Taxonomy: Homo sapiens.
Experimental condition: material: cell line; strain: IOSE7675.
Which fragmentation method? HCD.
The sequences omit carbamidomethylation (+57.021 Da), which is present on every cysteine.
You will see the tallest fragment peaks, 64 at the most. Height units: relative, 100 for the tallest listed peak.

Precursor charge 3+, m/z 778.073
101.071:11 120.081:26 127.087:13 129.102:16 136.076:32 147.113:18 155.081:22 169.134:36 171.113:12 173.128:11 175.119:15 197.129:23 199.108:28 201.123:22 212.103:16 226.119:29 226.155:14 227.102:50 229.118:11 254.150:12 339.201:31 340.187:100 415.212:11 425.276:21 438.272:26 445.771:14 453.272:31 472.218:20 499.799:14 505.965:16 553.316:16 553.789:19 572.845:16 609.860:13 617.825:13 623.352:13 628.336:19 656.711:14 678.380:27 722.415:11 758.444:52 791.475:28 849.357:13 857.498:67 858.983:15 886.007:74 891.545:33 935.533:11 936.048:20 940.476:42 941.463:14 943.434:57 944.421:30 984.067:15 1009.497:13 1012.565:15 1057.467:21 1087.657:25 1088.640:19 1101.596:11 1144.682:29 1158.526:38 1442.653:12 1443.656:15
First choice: PELIPQLVANVTNPNSTEHMK
Match confidence: firm
Alternative assignments: none
Mods: none | Formula: C101H166N28O33S | Theoretical neutral mass: 2331.1893 Da | Protein's organism: Homo sapiens | Observed mass: 2331.197 Da
Peak identities:
- y1, 147.113
- y3, 415.212
- y8, 943.434
- y8++, 472.218
- y9, 1057.467
- y10, 1158.526
- y13, 1442.653
- y17++, 940.476
- b2, 227.102
- b3, 340.187
- b4, 453.272
- b6, 678.380
- b7, 791.475
- y1-H2O, 129.102
- a2, 199.108
- a4, 425.276
- internal IPQ, 339.201
- internal PQLV, 438.272
- internal PQLVAN, 623.352
- Imm-Q, 101.071
- y13 isotope, 1443.656